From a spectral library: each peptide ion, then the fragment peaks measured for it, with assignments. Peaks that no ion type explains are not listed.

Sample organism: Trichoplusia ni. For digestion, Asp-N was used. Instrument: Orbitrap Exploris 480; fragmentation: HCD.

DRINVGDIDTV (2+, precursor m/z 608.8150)
(189.087,10) <internal DT-28>
(201.124,17) <y2-18>
(217.082,16) <internal DT>
(219.134,25) <y2>
(229.119,9) <internal DI>
(316.151,11) <y3-18>
(385.219,3) <b3>
(499.263,12) <b4>
(570.336,10) <a5>
(598.333,16) <b5>
(655.352,15) <b6>
(770.381,100) <b7>
(883.466,16) <b8>
(998.491,53) <b9>
(1071.549,4) <a10>
(1099.547,4) <b10>
Confidence: confident, 99%

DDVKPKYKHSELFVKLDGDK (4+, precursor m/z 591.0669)
(120.081,16) <imm. F>
(129.102,100) <y1-18>
(147.113,13) <y1>
(226.156,6) <internal KP>
(319.162,13) <y3>
(434.189,10) <y4>
(463.247,7) <y12^3>
(463.579,8) <y12^3 13C>
(533.554,7) <y18^4>
(547.276,23) <y5>
(625.837,11) <y11^2>
(635.348,27) <y16^3>
(675.370,18) <y6>
(678.049,9) <y17^3>
(694.364,13) <y12^2>
(720.879,7) <b12^2>
(758.413,7) <y13^2>
(794.412,8) <b13^2>
(843.949,7) <b14^2>
(921.501,14) <y8>
Confidence: confident, 99%